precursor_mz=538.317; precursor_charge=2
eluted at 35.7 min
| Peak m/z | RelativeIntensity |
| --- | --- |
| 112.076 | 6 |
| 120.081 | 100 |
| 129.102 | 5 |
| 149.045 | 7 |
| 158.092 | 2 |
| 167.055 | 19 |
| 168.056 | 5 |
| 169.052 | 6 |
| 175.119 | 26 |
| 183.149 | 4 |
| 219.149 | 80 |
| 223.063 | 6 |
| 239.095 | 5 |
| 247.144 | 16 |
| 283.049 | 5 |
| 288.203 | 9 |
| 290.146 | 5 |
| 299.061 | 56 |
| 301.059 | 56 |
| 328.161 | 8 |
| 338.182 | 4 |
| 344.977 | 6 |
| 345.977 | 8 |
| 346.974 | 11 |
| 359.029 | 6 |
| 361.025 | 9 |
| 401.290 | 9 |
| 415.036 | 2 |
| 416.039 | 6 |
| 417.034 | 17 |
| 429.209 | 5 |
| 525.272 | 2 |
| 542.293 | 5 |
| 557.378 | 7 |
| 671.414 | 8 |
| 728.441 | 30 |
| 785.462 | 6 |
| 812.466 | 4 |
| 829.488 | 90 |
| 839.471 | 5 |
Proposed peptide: FVTGNK[Formyl]ILR
Confidence in the match: 0.90
Chemical formula: C49H82N14O13; Calculated monoisotopic mass: 1074.6186 Da; Matched intensity: 59%; Bond coverage: 7 of 8; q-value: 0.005; Taxon: Homo sapiens; Stretches of unproven order: F1-V2
Peak annotations:
* 120.081 = Imm-F
* 829.488 = y7
* 219.149 = a2
* 728.441 = y6
* 175.119 = y1
* 247.144 = b2
* 288.203 = y2
* 401.290 = y3
* 671.414 = y5
* 328.161 = GNK[Formyl] internal
* 557.378 = y4
* 429.209 = TGNK[Formyl] internal
* 812.466 = y7-NH3
* 158.092 = y1-NH3

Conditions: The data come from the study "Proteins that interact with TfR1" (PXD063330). Material from Homo sapiens was analysed. Sample conditions: material: cell lysate immunoprecipitate; genotype: stable Flag-TfR1 expression; treatment: anti-Flag pull-down (bait Flag-TfR1); extract: anti-Flag immunoprecipitation, gel-excised tryptic digest. Peptides were generated by digestion with trypsin. Mass spectrometer: Q Exactive. Fragmentation method: HCD.